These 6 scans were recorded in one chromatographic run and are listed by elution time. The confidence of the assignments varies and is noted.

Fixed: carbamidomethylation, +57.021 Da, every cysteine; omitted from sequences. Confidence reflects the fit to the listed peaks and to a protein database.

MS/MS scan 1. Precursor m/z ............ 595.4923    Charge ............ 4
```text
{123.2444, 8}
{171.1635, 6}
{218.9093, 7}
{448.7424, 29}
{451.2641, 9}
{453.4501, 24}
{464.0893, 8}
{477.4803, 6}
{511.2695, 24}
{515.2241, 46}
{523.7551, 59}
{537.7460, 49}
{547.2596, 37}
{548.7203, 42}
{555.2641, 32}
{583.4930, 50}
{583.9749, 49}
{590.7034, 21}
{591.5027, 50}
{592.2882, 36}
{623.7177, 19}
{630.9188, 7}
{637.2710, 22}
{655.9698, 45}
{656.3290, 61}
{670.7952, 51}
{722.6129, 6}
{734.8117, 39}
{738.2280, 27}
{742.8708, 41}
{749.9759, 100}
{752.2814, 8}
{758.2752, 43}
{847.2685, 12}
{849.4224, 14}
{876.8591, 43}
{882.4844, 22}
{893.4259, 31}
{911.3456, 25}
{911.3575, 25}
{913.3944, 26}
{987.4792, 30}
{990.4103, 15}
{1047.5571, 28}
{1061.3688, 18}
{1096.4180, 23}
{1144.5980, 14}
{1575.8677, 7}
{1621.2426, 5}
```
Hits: {"MSDHRPAMGYHGQGPSDHY(ph)R": 0.90}
Peak annotations: 548.7203 y(9)++, 670.7952 b(12)++, 734.8117 b(13)++, 749.9759 y(19)+++, 876.8591 y(15)++, 911.3456 y(7)+, 1096.4180 y(9)+

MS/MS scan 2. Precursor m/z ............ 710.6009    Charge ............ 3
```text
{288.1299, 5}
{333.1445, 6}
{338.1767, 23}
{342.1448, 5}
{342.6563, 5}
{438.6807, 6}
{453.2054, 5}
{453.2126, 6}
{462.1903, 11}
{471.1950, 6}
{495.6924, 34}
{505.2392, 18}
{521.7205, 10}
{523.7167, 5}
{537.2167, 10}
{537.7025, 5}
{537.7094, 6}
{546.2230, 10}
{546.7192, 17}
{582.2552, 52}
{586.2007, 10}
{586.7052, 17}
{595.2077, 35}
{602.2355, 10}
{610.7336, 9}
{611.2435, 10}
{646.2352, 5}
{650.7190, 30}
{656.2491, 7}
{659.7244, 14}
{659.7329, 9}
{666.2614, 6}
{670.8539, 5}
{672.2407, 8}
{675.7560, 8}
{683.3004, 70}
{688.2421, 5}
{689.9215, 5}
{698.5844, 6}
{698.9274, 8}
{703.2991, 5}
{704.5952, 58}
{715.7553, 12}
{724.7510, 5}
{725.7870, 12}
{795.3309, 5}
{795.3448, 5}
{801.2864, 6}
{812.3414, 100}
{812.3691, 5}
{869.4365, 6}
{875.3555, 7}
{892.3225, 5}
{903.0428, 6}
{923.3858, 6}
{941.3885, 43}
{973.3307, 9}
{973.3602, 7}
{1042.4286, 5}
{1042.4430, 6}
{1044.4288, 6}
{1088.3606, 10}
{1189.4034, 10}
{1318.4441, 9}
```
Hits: {"M(ox)AS(ph)GTASRSEDEES(ph)LAGQK": 0.20, "M(ox)ASGTASRS(ph)EDEES(ph)LAGQK": 0.20, "M(ox)ASGTAS(ph)RSEDEES(ph)LAGQK": 0.10, "M(ox)ASGT(ph)ASRSEDEES(ph)LAGQK": 0.10}
Positional isomers that this scan does not fully resolve.
Peak annotations (first sequence): 333.1445 y(6)-H2O++, 462.1903 y(8)-H2O++, 471.1950 y(8)++, 537.7025 b(10)++, 546.2230 b(11)-H3PO4++, 586.2007 b(11)-H2O++, 586.7052 b(11)-NH3++, 595.2077 b(11)++, 610.7336 b(12)-H3PO4++, 650.7190 b(12)-H2O++, 659.7329 b(12)++, 683.3004 y(6)+, 704.5952 precursor-H2O+++, 795.3309 y(7)-NH3+, 812.3414 y(7)+, 923.3858 y(8)-H2O+, 941.3885 y(8)+, 1189.4034 b(11)+, 1318.4441 b(12)+

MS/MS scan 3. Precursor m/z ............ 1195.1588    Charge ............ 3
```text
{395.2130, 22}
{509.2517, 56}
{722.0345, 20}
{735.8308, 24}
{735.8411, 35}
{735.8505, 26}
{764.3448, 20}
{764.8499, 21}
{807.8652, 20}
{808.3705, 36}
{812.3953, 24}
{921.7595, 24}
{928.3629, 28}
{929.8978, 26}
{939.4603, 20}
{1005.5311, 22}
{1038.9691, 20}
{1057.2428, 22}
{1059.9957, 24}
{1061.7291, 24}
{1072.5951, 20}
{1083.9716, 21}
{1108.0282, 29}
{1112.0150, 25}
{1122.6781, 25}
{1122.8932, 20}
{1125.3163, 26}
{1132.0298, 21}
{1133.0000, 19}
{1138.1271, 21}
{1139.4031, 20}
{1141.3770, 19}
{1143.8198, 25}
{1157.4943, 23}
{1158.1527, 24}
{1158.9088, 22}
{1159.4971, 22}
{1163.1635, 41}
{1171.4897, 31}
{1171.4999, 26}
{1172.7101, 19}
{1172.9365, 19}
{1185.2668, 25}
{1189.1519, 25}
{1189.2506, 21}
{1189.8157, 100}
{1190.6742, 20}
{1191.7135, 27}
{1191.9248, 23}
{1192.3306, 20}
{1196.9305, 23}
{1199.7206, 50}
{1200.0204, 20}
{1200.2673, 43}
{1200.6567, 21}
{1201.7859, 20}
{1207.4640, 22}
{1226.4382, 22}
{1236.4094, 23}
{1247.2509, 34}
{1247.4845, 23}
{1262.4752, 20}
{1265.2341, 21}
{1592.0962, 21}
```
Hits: {"QGGYSQSNY(ph)NSPGSGQNYSGPPSSYQSSQGGYGR": 0.25, "QGGY(ph)SQSNYNSPGSGQNYSGPPSSYQSSQGGYGR": 0.20, "QGGYS(ph)QSNYNSPGSGQNYSGPPSSYQSSQGGYGR": 0.05}
Positional isomers that this scan does not fully resolve.
Peak annotations (first sequence): 509.2517 y(5)+, 735.8308 y(14)++, 764.3448 y(15)++, 764.8499 y(15)++ M+1, 807.8652 y(16)++, 808.3705 y(16)++ M+1, 1038.9691 y(20)++, 1159.4971 y(23)++, 1171.4999 y(11)-H2O+, 1189.1519 precursor-H2O+++

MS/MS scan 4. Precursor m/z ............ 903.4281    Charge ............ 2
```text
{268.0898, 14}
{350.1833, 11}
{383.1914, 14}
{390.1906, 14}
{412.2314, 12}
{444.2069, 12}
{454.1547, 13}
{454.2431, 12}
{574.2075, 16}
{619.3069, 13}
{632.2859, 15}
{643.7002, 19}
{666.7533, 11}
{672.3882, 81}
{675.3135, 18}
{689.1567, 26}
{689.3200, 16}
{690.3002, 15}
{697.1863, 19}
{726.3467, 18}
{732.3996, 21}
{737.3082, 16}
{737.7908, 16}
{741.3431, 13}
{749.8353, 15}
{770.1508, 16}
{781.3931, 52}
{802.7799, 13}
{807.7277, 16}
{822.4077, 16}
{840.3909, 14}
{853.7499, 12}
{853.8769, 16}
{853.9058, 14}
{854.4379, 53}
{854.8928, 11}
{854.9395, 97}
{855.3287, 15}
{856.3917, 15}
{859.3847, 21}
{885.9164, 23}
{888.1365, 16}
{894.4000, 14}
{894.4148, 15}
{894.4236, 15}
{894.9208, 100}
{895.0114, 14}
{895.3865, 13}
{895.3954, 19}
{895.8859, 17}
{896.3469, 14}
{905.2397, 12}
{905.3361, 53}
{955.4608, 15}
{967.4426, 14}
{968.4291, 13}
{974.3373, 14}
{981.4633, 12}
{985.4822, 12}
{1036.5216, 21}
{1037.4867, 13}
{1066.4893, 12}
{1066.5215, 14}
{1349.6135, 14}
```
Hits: {"EDLVGPEVGAS(ph)PQSGRK": 0.90}
Peak annotations: 383.1914 int VGPE, 672.3882 y(6)+, 675.3135 y(13)++, 732.3996 y(15)-H3PO4++, 781.3931 y(15)++, 854.4379 precursor-H3PO4++, 854.9395 precursor-H3PO4++ M+1, 894.4236 precursor-H2O++, 894.9208 precursor-NH3++, 967.4426 y(9)+, 1066.4893 y(10)+, 1349.6135 y(13)+

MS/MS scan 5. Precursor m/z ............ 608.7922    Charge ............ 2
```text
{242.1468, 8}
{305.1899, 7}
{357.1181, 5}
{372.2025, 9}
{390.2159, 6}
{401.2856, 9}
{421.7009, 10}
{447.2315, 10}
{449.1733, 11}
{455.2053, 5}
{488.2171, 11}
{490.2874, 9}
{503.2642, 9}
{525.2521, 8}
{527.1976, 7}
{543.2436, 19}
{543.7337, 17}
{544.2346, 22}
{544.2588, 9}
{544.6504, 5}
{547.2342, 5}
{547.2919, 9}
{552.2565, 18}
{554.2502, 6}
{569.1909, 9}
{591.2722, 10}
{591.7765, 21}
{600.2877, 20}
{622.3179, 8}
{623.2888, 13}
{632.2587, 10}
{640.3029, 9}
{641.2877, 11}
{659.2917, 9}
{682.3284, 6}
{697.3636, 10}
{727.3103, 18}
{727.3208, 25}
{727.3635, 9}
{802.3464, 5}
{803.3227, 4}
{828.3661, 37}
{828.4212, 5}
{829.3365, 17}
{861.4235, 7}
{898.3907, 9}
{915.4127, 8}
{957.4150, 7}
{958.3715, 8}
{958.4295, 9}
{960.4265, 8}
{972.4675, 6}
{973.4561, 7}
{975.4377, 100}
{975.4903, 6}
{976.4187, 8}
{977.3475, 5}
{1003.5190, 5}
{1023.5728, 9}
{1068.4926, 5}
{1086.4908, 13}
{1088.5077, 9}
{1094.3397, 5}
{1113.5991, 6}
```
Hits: {"IQFTSLY(ph)HK": 0.95}
Peak annotations: 242.1468 b(2)+, 488.2171 y(7)++, 527.1976 y(3)+, 543.2436 y(8)-H2O++, 543.7337 y(8)-NH3++, 544.2346 y(8)-NH3++ M+1, 552.2565 y(8)++, 600.2877 precursor-NH3++, 727.3208 y(5)+, 828.3661 y(6)+, 915.4127 b(7)-H2O+, 957.4150 y(7)-H2O+, 975.4377 y(7)+

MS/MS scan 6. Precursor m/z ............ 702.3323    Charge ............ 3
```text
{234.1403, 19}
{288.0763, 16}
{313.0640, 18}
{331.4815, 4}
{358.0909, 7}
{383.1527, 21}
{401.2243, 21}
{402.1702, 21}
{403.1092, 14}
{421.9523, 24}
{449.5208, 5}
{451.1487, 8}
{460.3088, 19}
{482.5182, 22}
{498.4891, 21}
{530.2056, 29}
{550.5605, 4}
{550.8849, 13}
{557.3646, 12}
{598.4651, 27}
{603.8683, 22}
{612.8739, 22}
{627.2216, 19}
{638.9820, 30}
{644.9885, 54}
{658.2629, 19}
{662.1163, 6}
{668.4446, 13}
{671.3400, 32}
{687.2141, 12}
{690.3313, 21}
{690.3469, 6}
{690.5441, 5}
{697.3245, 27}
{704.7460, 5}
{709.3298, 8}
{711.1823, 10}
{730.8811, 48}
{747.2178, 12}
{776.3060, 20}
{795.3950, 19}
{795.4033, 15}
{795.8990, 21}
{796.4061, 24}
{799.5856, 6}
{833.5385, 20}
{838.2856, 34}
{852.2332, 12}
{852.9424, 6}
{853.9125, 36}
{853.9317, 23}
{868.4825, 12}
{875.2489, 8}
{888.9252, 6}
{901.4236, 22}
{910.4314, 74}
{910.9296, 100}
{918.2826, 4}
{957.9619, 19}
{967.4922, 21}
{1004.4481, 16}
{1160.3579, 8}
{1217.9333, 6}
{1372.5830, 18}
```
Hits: {"DGIDDESY(ph)GQIFKPIISK": 0.90}
Peak annotations: 234.1403 y(2)+, 383.1527 b(4)-H2O+, 460.3088 y(4)+, 557.3646 y(5)+, 627.2216 b(6)-H2O+, 668.4446 y(6)-NH3+, 730.8811 y(12)++, 795.4033 y(13)++, 795.8990 y(13)++ M+1, 796.4061 y(13)++ M+2, 901.4236 y(15)-H2O++, 910.4314 y(15)++, 910.9296 y(15)++ M+1, 957.9619 y(16)-H2O++, 1160.3579 b(10)+

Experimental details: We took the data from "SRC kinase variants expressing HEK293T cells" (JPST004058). Sample source (organism): Homo sapiens. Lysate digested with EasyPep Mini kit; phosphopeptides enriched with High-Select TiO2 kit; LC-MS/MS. Experimental condition: strain: HEK293T; material: cell lysate; extract: TiO2 phosphopeptide enrichment. Digestion: trypsin.